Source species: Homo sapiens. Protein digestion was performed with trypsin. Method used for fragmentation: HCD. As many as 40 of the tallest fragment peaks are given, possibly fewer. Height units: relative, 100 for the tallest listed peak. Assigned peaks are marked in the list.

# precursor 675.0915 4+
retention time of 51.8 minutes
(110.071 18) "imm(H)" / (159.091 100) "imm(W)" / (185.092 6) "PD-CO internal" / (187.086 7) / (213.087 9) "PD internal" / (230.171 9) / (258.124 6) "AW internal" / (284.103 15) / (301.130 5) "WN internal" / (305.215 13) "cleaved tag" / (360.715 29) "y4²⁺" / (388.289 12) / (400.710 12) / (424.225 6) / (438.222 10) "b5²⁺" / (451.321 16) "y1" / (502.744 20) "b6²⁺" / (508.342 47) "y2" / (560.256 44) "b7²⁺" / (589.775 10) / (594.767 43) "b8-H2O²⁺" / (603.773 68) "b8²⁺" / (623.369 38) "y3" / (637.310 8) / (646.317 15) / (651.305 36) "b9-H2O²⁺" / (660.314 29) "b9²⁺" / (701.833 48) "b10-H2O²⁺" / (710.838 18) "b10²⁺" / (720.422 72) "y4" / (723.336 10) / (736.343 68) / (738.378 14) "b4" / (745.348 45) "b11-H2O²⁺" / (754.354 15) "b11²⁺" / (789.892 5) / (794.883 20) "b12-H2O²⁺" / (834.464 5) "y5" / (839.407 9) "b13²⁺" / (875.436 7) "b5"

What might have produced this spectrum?
(+304.21)-MSQSHEDSLTSVAWNPDGK(+304.21)
ID confidence: almost certain
Other candidates: n/a

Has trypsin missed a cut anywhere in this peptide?
It has none.

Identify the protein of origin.
WD repeat-containing protein 26 (WDR26, Q9H7D7), residues 441 to 459.

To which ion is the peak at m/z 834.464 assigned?
You are looking at y5 at m/z 834.464, which corresponds to the last 5 residues (NPDGK), charge 1+.